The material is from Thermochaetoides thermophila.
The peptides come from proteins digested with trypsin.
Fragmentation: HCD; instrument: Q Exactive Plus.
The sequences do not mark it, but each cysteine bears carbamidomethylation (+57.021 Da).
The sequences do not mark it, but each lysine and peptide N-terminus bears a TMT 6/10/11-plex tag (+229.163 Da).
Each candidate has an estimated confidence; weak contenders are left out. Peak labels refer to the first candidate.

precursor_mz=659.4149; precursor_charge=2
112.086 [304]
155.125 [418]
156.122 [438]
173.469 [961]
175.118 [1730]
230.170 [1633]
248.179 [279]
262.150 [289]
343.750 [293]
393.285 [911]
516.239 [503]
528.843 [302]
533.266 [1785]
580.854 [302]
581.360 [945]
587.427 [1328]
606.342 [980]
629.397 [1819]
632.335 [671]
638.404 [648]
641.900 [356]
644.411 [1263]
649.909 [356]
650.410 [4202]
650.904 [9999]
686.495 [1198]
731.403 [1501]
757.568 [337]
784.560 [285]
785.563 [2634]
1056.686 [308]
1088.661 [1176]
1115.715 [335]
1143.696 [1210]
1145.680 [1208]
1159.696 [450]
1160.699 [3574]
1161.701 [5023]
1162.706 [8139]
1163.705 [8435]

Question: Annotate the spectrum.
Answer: 175.118 y1 +R; 262.150 y2 +S; 533.266 y5 +PSS; 632.335 y6 +V; 731.403 y7 +V; 587.427 b1 +K; 686.495 b2 +V; 785.563 b3 +V; 1056.686 b6 +PSS; 528.843 b6 2+; 516.239 y5-NH3; 757.568 a3; 650.410 p-H2O 2+; 650.904 p-NH3 2+; 112.086 imm. R-NH3; 230.170 whole tag

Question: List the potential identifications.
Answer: KVVPSSSR
Certainty: high, 99%
Other contenders: none found

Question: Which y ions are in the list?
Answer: y1, y2, y5, y6 and y7.

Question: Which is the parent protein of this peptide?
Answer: 60S ribosomal protein L2-like protein (CTHT_0023090, G0S4P8, Chaetomium thermophilum), residues 156 to 163.

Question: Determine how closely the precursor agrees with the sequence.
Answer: Error -2.2 ppm vs. calculated m/z 659.4164.

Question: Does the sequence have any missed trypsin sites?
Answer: It contains 1, located after K1.